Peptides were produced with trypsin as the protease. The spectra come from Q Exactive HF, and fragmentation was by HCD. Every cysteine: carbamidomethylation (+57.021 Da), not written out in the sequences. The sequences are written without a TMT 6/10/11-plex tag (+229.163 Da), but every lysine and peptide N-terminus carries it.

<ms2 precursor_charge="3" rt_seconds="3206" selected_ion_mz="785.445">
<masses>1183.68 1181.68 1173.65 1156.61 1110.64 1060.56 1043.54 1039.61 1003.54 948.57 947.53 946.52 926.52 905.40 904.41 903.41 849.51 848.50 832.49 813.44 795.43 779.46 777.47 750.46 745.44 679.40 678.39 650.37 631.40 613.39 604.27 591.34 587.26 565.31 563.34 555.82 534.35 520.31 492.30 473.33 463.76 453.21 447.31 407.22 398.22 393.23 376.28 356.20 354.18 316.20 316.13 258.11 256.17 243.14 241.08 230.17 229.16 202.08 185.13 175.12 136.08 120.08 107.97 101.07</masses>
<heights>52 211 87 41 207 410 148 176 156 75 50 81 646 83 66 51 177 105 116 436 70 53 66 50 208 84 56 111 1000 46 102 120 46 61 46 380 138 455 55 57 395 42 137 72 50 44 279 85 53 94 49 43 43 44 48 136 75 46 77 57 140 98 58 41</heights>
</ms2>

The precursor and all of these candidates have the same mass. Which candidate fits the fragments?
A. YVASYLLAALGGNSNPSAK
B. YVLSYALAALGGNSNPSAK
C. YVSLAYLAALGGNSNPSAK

Option A, YVASYLLAALGGNSNPSAK.

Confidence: confident
Assigned peaks:
| m/z | ion |
|---|---|
| 376.28 | y1 |
| 447.31 | y2 |
| 534.35 | y3 |
| 631.40 | y4 |
| 316.20 | y4 2+ |
| 745.44 | y5 |
| 946.52 | y7 |
| 1003.54 | y8 |
| 1060.56 | y9 |
| 1173.65 | y10 |
| 393.23 | b1 |
| 492.30 | b2 |
| 563.34 | b3 |
| 650.37 | b4 |
| 813.44 | b5 |
| 926.52 | b6 |
| 1039.61 | b7 |
| 1110.64 | b8 |
| 1181.68 | b9 |
| 613.39 | y4-H2O |
| 1043.54 | y9-NH3 |
| 1156.61 | y10-NH3 |
| 795.43 | b5-H2O |
| 185.13 | int(LA) |
| 202.08 | int(NS) |
| 256.17 | int(LAA) |
| 316.13 | int(NSN) |
| 136.08 | imm. Y |
| 230.17 | intact tag |